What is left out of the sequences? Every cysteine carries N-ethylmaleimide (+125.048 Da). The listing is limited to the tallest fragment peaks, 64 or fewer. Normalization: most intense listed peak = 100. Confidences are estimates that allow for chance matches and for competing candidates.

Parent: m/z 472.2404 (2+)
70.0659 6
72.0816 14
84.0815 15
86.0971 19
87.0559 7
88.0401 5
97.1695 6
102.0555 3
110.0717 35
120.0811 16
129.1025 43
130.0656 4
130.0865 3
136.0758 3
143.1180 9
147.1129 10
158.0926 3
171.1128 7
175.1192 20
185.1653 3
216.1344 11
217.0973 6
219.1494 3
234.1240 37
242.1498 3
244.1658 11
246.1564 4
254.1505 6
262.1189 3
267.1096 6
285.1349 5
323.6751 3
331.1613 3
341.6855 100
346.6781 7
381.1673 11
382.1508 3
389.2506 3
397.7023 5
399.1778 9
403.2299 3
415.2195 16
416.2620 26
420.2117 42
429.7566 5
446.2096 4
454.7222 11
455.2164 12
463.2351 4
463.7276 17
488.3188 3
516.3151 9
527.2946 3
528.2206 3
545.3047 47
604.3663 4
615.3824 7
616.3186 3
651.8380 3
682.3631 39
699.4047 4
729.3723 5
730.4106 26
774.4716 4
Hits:
#1 NFHEGLAR (secure)
Theoretical neutral mass: 942.4672 Da
Source protein: Intermembrane lipid transfer protein Vps13 (Vps13, A1Z713)
Location: 3086-3093
Protein's organism: Drosophila melanogaster
Observed mass: 942.466 Da
Residues whose order the peaks leave open: G5-L6
Marked peaks:
70.0659 6 ?
72.0816 14 ?
84.0815 15 ?
86.0971 19 immonium L/I
87.0559 7 a1
88.0401 5 ?
97.1695 6 ?
102.0555 3 immonium E
110.0717 35 immonium H
120.0811 16 immonium F
129.1025 43 ?
130.0656 4 ?
130.0865 3 ?
136.0758 3 ?
143.1180 9 int. GL-CO
147.1129 10 ?
158.0926 3 y1-NH3
171.1128 7 int. GL
175.1192 20 y1
185.1653 3 ?
216.1344 11 ?
217.0973 6 ?
219.1494 3 ?
234.1240 37 a2
242.1498 3 int. GLA
244.1658 11 ?
246.1564 4 y2
254.1505 6 ?
262.1189 3 b2
267.1096 6 int. HE
285.1349 5 int. FH
323.6751 3 ?
331.1613 3 ?
341.6855 100 y6++
346.6781 7 ?
381.1673 11 b3-H2O
382.1508 3 b3-NH3
389.2506 3 ?
397.7023 5 ?
399.1778 9 b3
403.2299 3 ?
415.2195 16 y7++
416.2620 26 y4
420.2117 42 ?
429.7566 5 ?
446.2096 4 ?
454.7222 11 ?
455.2164 12 ?
463.2351 4 prec-H2O++
463.7276 17 prec-NH3++
488.3188 3 ?
516.3151 9 ?
527.2946 3 y5-H2O
528.2206 3 b4
545.3047 47 y5
604.3663 4 ?
615.3824 7 ?
616.3186 3 ?
651.8380 3 ?
682.3631 39 y6
699.4047 4 ?
729.3723 5 ?
730.4106 26 ?
774.4716 4 ?

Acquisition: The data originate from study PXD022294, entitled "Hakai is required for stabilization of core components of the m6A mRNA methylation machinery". The sample was sourced from Drosophila melanogaster. Sample conditions: strain: S2R+; material: cells; genotype: control knockdown (lacZ dsRNA). The digestion used trypsin. The measurements used Q Exactive Plus as the mass spectrometer and HCD for fragmentation.